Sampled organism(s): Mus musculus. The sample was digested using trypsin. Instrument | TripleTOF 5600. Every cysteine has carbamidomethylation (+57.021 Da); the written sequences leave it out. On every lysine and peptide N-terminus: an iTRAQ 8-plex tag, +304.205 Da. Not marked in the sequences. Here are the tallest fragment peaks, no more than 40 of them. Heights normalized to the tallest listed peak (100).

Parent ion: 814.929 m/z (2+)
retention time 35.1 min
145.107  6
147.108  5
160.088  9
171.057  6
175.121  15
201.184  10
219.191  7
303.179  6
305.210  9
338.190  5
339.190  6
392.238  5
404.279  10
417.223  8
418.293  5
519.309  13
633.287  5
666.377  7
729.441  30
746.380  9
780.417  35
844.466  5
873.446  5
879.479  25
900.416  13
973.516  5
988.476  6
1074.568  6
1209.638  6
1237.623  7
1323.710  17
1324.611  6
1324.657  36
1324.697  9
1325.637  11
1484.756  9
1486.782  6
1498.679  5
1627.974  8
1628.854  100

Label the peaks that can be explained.
175.121	y1+
729.441	y6+
844.466	y7+
973.516	y8+
1074.568	y9+
1237.623	y10+
392.238	b1+
900.416	b5+
1628.854	prec+

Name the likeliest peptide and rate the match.
  SYTEDWAVVVR, very high

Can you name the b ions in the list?
b1 and b5.